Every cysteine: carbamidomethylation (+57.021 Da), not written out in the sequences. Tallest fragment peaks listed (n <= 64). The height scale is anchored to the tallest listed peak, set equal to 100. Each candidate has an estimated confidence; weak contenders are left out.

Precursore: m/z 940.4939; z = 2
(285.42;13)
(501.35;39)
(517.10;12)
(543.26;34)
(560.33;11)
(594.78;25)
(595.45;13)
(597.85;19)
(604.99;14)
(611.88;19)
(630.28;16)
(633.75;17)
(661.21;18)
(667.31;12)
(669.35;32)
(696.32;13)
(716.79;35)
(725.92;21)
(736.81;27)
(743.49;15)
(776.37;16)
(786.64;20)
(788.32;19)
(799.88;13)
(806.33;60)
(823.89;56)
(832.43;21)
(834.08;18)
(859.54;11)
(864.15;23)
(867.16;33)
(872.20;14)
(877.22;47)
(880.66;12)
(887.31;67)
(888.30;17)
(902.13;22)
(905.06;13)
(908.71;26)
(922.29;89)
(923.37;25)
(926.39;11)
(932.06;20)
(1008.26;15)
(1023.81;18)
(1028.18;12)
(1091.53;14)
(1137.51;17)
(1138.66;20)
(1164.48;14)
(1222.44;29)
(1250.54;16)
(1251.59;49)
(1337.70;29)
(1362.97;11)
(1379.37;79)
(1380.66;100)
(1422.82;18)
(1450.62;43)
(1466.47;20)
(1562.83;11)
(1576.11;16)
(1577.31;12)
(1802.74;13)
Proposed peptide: RKEESSYKEIEPVASK - 0.99
Formula: C81H134N22O29
Matched intensity: 22%
Backbone bonds with an ion: 6 of 15
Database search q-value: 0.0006
Source protein: Replication factor C subunit 1 (RFC1, P35251)
Location: 324-339
Organism: Homo sapiens
Precursor neutral mass: 1878.973 Da
Order not shown by the fragments: R1-K2, S5-K8, I10-E11, P12-A14, S15-K16
Peak annotations: b2 = 285.42 | y5 = 501.35 | b4 = 543.26 | b5 or y6 = 630.28 | y12(2+) = 669.35 | y7 = 743.49 | b14(2+) = 823.89 | b8 = 1008.26 | b9 = 1137.51 | b10 or y11 = 1250.54 | y12 = 1337.70 | b11 = 1379.37

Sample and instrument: Origin (species): Homo sapiens. Conditions of this sample: material: cultured cells; health: colorectal cancer; mixed cell lines: SW480 (non-metastatic) and SW620 (metastatic). enzyme=trypsin. Data acquired on LTQ Orbitrap Velos. Fragment masses are of low resolution, good to about 0.5 m/z.